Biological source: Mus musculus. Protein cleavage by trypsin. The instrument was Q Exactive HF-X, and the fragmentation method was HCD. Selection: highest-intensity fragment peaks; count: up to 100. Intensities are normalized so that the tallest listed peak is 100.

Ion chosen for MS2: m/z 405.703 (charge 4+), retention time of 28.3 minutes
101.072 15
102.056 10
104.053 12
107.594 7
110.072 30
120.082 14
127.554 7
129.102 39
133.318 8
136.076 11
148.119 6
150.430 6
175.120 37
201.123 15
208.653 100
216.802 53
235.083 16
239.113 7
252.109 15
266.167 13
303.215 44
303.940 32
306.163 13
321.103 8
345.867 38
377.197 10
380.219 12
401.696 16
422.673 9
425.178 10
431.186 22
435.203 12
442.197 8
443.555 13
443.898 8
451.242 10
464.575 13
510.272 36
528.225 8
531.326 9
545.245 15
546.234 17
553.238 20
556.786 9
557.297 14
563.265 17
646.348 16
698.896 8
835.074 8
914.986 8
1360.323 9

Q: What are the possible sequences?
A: NHTHQQDIDDLKR
Certainty: 99%

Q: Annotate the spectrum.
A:
* 208.653 = y3^2
* 303.215 = y2
* 175.120 = y1
* 110.072 = imm H
* 431.186 = b7^2
* 646.348 = y5
* 235.083 = b2-NH3
* 545.245 = b9^2
* 252.109 = b2
* 101.072 = imm Q
* 266.167 = y4^2
* 380.219 = y6^2
* 556.786 = y9-H2O^2
* 422.673 = b7-NH3^2
* 531.326 = y4
Looks chimeric with: SHEAQVQEMR (3+), giving b4 425.178, y3 435.203, b5 553.238, y4 563.265